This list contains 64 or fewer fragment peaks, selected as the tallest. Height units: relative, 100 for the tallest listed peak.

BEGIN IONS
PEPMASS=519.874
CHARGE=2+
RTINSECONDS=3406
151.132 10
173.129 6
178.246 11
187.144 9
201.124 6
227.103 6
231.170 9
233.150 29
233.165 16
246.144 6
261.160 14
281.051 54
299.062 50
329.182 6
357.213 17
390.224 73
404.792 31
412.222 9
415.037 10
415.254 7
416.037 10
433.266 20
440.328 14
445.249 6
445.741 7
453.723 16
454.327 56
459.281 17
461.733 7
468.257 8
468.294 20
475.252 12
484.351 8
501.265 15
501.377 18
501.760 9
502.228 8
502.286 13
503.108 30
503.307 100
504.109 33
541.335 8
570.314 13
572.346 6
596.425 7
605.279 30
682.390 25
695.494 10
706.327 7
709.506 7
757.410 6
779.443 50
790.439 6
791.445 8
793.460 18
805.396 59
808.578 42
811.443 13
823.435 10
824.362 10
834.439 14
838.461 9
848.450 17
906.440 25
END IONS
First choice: KRLVVLVVL, good
Chemical formula: C50H95N13O10; Intensity explained: 13%; Bonds covered: 4 of 8; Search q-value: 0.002; Source protein: Endothelin-converting enzyme 1 (ECE1, P42892); Residues: 67-75; Taxon: Homo sapiens; Precursor neutral mass: 1037.733 Da
Fragment annotation: 231.17 y2, 596.43 b5, 709.51 b6, 808.58 b7, 404.79 b7^2, 454.33 b8^2
Apparently also in the isolation window: KMMDVTVTI [z=2] - 233.15 y2, 433.27 y4, 605.28 b5, 706.33 b6, 805.40 b7, 906.44 b8

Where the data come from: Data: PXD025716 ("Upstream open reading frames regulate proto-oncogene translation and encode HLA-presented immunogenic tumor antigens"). The material is from Homo sapiens. The peptides under study were measured in the absence of a protease digestion step. Note that fragmentation was by CID.